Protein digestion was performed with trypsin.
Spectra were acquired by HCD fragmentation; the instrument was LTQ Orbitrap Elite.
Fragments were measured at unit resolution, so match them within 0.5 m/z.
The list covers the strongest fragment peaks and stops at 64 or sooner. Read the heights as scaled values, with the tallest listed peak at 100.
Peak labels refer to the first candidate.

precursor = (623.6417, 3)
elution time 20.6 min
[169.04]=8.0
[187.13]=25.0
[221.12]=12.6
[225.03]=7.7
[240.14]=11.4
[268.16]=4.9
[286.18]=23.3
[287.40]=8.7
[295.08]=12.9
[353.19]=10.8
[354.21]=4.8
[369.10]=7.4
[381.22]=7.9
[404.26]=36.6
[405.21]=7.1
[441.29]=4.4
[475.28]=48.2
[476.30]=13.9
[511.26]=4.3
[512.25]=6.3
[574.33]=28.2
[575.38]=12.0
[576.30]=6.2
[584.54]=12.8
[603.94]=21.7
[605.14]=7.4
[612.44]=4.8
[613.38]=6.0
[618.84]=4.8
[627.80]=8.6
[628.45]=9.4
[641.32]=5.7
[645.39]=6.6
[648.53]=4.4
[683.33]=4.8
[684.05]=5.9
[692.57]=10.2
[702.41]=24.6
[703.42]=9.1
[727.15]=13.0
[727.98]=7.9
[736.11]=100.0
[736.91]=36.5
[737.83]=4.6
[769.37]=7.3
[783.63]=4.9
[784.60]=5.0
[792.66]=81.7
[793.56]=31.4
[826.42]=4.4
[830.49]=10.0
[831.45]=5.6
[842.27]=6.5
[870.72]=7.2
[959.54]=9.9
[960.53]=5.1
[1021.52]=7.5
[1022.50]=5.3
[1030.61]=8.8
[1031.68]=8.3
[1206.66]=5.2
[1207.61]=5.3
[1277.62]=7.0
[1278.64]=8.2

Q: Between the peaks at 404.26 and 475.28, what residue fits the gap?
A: The spacing of 71.02 matches alanine (A), whose residue mass is 71.04.

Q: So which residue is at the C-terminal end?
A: Residue: arginine (R).

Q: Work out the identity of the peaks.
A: y4+ at 404.26, y5+ at 475.28, y6+ at 574.33, y7+ at 645.39, y9+ at 830.49, y10+ at 959.54, y11+ at 1030.61, y13++ at 627.80, y14++ at 692.57, y15++ at 736.11, y16++ at 792.66, y18++ at 870.72, b2+ at 187.13, b3+ at 286.18, b13++ at 648.53, y13-H2O++ at 618.84, y14-H2O++ at 683.33, b2-H2O+ at 169.04, b3-H2O+ at 268.16, b4-H2O+ at 381.22, b10-H2O+ at 1021.52, b10-H2O++ at 511.26, b12-H2O+ at 1206.66, b12-NH3+ at 1207.61, b12-H2O++ at 603.94, b13-H2O+ at 1277.62, b13-NH3+ at 1278.64, y12++ or b11++ at 584.54, y8+ or b7+ at 702.41, y4+ 13C at 405.21, y5+ 13C at 476.30, y6+ 13C at 575.38, y9+ 13C at 831.45, y10+ 13C at 960.53, b10-H2O+ 13C at 1022.50

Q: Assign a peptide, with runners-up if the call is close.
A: EGVISESHAEQGAVAGATR
P(correct): 0.99

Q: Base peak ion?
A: m/z 736.11, ion y15++, the last 15 residues (SESHAEQGAVAGATR), charge 2+.

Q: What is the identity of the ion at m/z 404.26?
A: The ion y4+ accounts for m/z 404.26: the last 4 residues (GATR), charge 1+.